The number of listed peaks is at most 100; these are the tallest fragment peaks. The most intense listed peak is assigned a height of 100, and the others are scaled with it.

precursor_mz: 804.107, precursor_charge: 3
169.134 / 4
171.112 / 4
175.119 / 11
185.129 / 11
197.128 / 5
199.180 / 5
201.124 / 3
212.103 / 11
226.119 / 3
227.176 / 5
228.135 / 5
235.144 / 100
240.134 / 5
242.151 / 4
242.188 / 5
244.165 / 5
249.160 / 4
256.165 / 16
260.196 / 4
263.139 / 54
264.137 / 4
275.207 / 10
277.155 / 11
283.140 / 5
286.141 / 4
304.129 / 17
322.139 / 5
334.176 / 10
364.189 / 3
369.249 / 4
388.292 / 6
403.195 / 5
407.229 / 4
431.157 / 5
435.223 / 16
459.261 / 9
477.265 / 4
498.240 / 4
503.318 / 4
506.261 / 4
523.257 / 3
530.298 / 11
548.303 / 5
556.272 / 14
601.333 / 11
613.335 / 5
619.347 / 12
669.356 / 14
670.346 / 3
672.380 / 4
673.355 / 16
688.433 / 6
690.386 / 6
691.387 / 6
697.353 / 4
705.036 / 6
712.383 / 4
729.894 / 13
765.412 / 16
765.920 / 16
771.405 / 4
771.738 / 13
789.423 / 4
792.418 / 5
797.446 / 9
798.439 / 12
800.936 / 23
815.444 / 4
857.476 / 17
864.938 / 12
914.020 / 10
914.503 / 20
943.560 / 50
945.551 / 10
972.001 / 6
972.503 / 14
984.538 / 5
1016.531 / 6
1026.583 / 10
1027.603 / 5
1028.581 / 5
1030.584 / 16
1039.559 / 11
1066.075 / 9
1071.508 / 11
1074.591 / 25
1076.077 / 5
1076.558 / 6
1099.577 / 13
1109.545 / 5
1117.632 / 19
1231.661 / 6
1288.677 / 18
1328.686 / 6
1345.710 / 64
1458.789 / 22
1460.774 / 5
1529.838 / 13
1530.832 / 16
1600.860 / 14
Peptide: YVASYLLAALGGNSSPSAK[Carbamidomethyl]DIKK - fairly confident
Modifications: carbamidomethylation on K19; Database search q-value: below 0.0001; From protein: Large ribosomal subunit protein P2 (RPLP2, P05387); Protein positions: 3-25; Species: Homo sapiens
Ion assignments: 171.112: int. VA, 185.129: int. LA, 199.180: int. LL-CO, 227.176: int. LL, 228.135: int. LGG, 235.144: a(2), 242.151: int. ALG, 242.188: int. IK, 249.160: int. YL-CO, 256.165: int. LAA, 263.139: b(2), 275.207: y(2), 277.155: int. YL, 304.129: int. ASY-H2O, 322.139: int. ASY, 334.176: b(3), 364.189: int. SYL, 369.249: int. LLAA, 388.292: y(3), 403.195: b(4)-H2O, 435.223: int. ASYL, 503.318: y(4), 556.272: int. PSAK[Carbamidomethyl]D, 669.356: a(6), 673.355: y(13)²⁺, 688.433: y(5), 697.353: b(6), 729.894: y(14)²⁺, 765.412: y(15)²⁺, 765.920: y(15)²⁺ 13C, 792.418: b(7)-H2O, 798.439: parent-NH3³⁺, 800.936: y(16)²⁺, 857.476: y(17)²⁺, 914.020: y(18)²⁺, 943.560: y(8), 1030.584: y(9), 1066.075: y(21)-NH3²⁺, 1074.591: y(21)²⁺, 1117.632: y(10), 1231.661: y(11), 1288.677: y(12), 1328.686: y(13)-NH3, 1345.710: y(13), 1458.789: y(14), 1529.838: y(15), 1530.832: y(15) 13C, 1600.860: y(16)

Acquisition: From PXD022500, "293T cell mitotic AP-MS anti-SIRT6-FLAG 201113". The origin of the sample is Homo sapiens. Sample details: strain: HEK293T; material: cells; treatment: paclitaxel (mitotic arrest); time: mitosis; medium: DMEM with 10% fetal bovine serum; extract: anti-FLAG immunoprecipitation, in-gel digest. Enzyme: trypsin. Peptides were fragmented with HCD and the spectra were recorded on Q Exactive HF.